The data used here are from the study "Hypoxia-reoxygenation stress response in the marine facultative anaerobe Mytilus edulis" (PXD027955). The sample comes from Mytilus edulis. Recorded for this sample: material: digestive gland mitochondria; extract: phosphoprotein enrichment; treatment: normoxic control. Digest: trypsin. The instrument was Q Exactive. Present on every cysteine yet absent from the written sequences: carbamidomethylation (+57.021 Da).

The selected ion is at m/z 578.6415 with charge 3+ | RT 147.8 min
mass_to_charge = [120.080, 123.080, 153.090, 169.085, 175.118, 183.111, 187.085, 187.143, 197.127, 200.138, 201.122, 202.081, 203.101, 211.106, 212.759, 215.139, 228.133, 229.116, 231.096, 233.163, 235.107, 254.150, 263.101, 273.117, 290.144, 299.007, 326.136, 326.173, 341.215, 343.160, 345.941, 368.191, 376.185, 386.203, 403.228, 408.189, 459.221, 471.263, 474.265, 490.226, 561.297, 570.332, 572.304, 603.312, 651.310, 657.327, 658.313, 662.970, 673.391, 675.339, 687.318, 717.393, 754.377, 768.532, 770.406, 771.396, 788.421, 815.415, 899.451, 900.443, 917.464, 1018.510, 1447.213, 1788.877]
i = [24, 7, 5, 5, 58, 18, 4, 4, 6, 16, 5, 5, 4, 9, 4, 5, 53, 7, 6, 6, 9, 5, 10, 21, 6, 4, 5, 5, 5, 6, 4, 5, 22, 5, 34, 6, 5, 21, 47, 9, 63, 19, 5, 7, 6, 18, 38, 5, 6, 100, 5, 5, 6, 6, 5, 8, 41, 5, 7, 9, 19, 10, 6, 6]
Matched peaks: y1 (175.118), y2 (290.144), y3 (403.228), y4 (474.265), y5 (561.297), y6 (675.339), y7 (788.421), y8 (917.464), y9 (1018.510), b2 (228.133), b3 (341.215), b5 (603.312), y2-NH3 (273.117), y3-NH3 (386.203), y6-H2O (657.327), y6-NH3 (658.313), y7-H2O (770.406), y7-NH3 (771.396), y8-H2O (899.451), y8-NH3 (900.443), b2-NH3 (211.106), a2 (200.138), internal LT-CO (187.143), internal LT-H2O (197.127), internal ID-CO (201.122), internal NS (202.081), internal TE-CO (203.101), internal LT (215.139), internal ID (229.116), internal TE (231.096), internal DF-CO (235.107), internal DF (263.101), internal NID (343.160), internal IDF (376.185), internal NIDF (490.226), Imm-F (120.080)
Top hit: LNIDFLTELNSALDR (99%)
PTMs: none
Molecular formula: C76H124N20O26
Mass error: +1.8 ppm
Intensity explained: 79%
Backbone bonds with an ion: 12 of 14
Measured neutral mass: 1732.903 Da
Order not fixed by the main ion series: L1-N2, D4-F5